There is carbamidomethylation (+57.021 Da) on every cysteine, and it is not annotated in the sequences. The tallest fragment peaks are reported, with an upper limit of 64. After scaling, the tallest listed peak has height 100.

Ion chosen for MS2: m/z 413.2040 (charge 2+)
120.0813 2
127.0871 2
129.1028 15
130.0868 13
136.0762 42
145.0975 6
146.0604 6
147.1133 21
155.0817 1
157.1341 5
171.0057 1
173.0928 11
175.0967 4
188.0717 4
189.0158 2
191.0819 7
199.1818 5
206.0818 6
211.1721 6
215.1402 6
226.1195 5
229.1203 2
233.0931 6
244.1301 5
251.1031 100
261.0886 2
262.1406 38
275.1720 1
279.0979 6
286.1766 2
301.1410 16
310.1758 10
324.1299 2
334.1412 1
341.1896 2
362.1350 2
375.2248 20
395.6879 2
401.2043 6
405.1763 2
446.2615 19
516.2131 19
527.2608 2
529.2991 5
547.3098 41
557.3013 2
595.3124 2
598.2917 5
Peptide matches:
#1 DYTAIDK - near certain
Modifications: none | Formula: C36H56N8O14 | Monoisotopic mass: 824.3916 Da | Mass error: +2.2 ppm | Bond coverage: 5 of 6 | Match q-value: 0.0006 | Protein match: Tim44-like domain-containing protein (BruAb1_2049, Q57AI4) | Organism: Brucella abortus
Fragment ions: y1-H2O at 129.1028 | y1-NH3 at 130.0868 | immonium Y at 136.0762 | TA-CO internal at 145.0975 | y1 at 147.1133 | TA-H2O internal at 155.0817 | TA internal at 173.0928 | ID internal at 229.1203 | y2-H2O at 244.1301 | a2 at 251.1031 | b2-H2O at 261.0886 | y2 at 262.1406 | b2 at 279.0979 | TAI internal at 286.1766 | b3-H2O at 362.1350 | y3 at 375.2248 | TAID internal at 401.2043 | y4 at 446.2615 | y5-H2O at 529.2991 | y5 at 547.3098

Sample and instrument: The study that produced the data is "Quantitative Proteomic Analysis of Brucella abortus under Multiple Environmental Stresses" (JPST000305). Species: Brucella abortus. Brucella abortus was exposed for 3 h to seven single stresses (serum, nutrient starvation, acid/heat/salt/osmotic, peroxide/nitric oxide, oxygen deficiency, iron limitation, polymyxin B) and a combined multi-stress, then compared with a control grown in tryptic soy broth. Label-free proteomics quantified the proteome changes, with two biological and two technical replicates per condition. Cells were washed, sonicated in lysis buffer, then proteins were reduced, alkylated and trypsin-digested in solution. Nano-LC C18, 195 min gradient, Q Exactive HF, data-dependent top-15 HCD, label-free quantification with Proteome Discoverer/SEQUEST. Experimental condition: strain: 104-M; material: cells. The proteins underwent trypsin digestion.